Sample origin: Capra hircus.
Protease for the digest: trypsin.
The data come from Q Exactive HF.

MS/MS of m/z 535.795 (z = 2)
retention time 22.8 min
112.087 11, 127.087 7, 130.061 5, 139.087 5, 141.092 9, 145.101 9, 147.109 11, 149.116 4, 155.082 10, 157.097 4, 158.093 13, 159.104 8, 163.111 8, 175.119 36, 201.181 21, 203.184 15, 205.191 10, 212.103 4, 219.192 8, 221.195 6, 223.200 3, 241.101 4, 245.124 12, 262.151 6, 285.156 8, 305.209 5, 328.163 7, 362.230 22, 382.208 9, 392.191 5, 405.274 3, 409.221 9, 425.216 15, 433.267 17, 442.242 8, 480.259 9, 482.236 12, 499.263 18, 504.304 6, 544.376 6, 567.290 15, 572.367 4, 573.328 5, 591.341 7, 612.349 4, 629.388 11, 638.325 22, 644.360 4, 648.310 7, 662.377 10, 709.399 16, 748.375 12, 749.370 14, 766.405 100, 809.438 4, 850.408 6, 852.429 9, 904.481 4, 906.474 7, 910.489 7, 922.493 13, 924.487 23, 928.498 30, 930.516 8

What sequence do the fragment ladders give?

The precursor is at m/z 535.795, its charge is 2+, and its neutral mass is 1069.575 Da.

y ladder, starting at 19.018 for water plus a proton, read from the C-terminus:
y1 175.119: +156.101 = R
y2 262.151: +87.032 = S
y3 409.221: +147.070 = F
y4 480.259: +71.038 = A
y5 567.290: +87.031 = S
y6 638.325: +71.035 = A
End of the y ladder to MH+: 432.26 = Q with the terminal +304.21

b series read N-terminus first; origin at a proton (1.007):
b1 433.267: +432.260 = Q with the terminal +304.21
b2 504.304: +71.037 = A
b3 591.341: +87.037 = S
b4 662.377: +71.036 = A
b5 809.438: +147.061 = F
MH+ less water exceeds the last b ion by 243.13, corresponding to a mass that would fit R + S

For the matched peptide, (itraq8)-QASAFSR, the calculated mass is 1069.582 Da.

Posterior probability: 99%
Fragment assignments: imm(R-NH3) (112.09); y1-NH3 (158.09); y1 (175.12); y2-NH3 (245.12); y2 (262.15); y3-NH3 (392.19); a1 (405.27); y3 (409.22); b1 (433.27); y4 (480.26); b2 (504.30); y5 (567.29); b3-H2O (573.33); b3 (591.34); y6 (638.33); b4-H2O (644.36); b4 (662.38); b5 (809.44)